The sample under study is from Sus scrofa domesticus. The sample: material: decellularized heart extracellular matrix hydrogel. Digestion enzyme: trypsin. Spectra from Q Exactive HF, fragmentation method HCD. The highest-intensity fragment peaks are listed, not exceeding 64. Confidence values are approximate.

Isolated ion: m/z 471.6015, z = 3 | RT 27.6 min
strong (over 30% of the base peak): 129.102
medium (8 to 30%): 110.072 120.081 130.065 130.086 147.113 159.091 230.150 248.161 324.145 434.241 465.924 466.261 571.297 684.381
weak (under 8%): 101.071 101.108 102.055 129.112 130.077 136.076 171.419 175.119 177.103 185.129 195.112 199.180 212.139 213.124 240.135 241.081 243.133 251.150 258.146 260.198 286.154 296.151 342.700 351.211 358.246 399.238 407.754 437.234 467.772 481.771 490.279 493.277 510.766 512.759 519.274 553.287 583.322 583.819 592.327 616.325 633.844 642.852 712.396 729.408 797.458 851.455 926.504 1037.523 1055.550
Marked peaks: a1 at 101.108, Imm-E at 102.055, Imm-H at 110.072, y1-H2O at 129.102, y1-NH3 at 130.086, y1 at 147.113, Imm-W at 159.091, b2-H2O at 212.139, b2-NH3 at 213.124, b2 at 230.150, internal KE-H2O at 240.135, internal EL at 243.133, y2 at 248.161, internal LH at 251.150, internal KE at 258.146, y4++ at 286.154, internal HW-CO at 296.151, internal HW at 324.145, y5++ at 342.700, b3 at 358.246, y6++ at 399.238, y3 at 434.241, parent-NH3+++ at 465.924, parent-NH3+++ isotope at 466.261, b8-NH3++ at 481.771, b8++ at 490.279, internal ELLH at 493.277, y8-H2O++ at 519.274, y4-H2O at 553.287, y4 at 571.297, b9++ at 583.322, y9-NH3++ at 583.819, y9++ at 592.327, b5 at 616.325, b10++ at 633.844, y10++ at 642.852, y5 at 684.381, b6-NH3 at 712.396, b6 at 729.408, y6 at 797.458, y7 at 926.504, y8-H2O at 1037.523, y8 at 1055.550
Likeliest peptide: KTKEELLHWTK
Confidence: almost certain, 99%
Modified residues: none | Elemental formula: C65H105N17O18 | Precursor mass error: +0.2 ppm | Share of listed intensity explained: 81% | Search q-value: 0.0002 | Neutral mass: 1411.783 Da